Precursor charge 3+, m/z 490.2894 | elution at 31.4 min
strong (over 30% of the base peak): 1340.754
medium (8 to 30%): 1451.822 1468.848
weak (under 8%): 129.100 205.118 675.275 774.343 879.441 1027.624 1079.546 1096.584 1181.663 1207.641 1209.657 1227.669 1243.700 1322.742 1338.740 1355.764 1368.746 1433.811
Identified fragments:
1027.624: y8
1243.700: y10 +SE
1340.754: y11 +P
1322.742: y11-H2O
1207.641: b10-NH3
1468.848: precursor
Top hit: KPSEERVREIII - probable, 90%
Formula: C64H113N19O20
Calculated mass: 1467.8409 Da
Matched intensity: 75%
Backbone bonds with an ion: 3 of 11
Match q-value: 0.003
Species: Homo sapiens
Neutral mass: 1467.846 Da

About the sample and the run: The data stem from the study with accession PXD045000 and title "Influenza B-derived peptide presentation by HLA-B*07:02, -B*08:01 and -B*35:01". The sample was sourced from Homo sapiens. Recorded for this sample: strain: C1R.B*07:02; material: B-lymphoblastoid cells; genotype: transfected with HLA-B*07:02; treatment: uninfected; extract: HLA class I peptides immunopurified with W6/32 antibody; fraction: pool 9. Which protease was used? None; the peptides were measured undigested. Data were collected on Q Exactive.